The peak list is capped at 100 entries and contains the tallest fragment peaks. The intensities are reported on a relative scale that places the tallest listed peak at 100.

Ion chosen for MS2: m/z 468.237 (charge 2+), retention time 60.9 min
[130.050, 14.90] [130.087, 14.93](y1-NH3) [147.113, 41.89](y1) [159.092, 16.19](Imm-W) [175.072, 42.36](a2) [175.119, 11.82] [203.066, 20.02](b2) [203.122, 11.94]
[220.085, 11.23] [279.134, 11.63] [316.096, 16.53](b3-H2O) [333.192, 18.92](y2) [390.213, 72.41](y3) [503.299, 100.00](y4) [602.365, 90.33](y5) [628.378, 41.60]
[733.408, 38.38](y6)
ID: DSMVLGWK, near certain
Elemental formula: C42H66N10O12S
Theoretical neutral mass: 934.4582 Da
Cleavages seen: 6 of 7
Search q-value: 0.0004
Precursor neutral mass: 934.459 Da

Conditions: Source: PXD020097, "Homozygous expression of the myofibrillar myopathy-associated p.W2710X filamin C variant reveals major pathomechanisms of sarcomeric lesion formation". The biological source of the sample is Mus musculus. Sample details: material: soleus muscle fiber sarcoplasm, laser-microdissected; extract: tryptic digest. Peptides were produced with trypsin as the protease. Spectrometer: Q Exactive.